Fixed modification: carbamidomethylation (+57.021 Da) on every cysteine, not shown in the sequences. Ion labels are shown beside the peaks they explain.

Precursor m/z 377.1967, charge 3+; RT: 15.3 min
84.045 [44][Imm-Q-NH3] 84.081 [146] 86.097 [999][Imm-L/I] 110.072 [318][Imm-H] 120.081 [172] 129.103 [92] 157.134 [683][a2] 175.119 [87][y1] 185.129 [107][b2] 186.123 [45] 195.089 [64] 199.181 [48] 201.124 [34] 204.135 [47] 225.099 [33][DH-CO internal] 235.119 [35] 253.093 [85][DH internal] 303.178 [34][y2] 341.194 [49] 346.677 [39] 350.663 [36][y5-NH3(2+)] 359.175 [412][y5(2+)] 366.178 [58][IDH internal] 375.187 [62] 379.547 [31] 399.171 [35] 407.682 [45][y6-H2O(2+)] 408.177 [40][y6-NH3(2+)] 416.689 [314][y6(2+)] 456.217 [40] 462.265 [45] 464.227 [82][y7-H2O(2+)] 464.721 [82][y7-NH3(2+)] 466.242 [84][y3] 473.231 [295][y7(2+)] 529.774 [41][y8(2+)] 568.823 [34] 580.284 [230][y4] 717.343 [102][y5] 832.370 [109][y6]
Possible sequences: {"AIIDHNYQR": "99%"}
Modified residues: none
Molecular formula: C49H76N16O15
Error: +0.6 ppm
Share of listed intensity explained: 81%
Cleavages seen: 8 of 8
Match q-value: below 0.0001
Protein match: ATP-dependent zinc metalloprotease FtsH (ftsH, A0A6L9JP09)
Position in protein: 551-559
Protein's organism: Photorhabdus laumondii
Residues whose order the peaks leave open: none

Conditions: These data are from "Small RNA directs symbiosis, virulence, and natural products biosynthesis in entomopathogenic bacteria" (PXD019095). Organism of origin: Photorhabdus laumondii. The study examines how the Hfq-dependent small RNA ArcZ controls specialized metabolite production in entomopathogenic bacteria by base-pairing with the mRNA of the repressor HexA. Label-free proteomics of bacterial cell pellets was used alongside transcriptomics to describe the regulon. The peptides result from digestion with trypsin. Mass spectrometer: Q Exactive.